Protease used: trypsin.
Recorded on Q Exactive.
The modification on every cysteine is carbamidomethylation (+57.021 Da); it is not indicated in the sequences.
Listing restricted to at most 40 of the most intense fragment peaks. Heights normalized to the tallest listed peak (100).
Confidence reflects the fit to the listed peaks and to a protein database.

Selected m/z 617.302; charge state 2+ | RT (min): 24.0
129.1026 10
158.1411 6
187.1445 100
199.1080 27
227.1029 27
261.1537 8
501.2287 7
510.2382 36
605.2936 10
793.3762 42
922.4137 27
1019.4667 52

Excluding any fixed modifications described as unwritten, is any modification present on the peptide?
The answer is no.

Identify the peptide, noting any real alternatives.
* TLPESTTNENK, almost certain, 99%

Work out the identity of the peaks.
129.1026 y1-18; 187.1445 a2; 199.1080 int PE-28; 227.1029 int PE; 261.1537 y2; 501.2287 y9-18^2; 510.2382 y9^2; 605.2936 y5; 793.3762 y7; 922.4137 y8; 1019.4667 y9

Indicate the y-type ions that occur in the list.
y2, y5, y7, y8 and y9.

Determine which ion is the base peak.
That's a2 at m/z 187.1445, in other words the first 2 residues (TL), charge 1+, minus CO.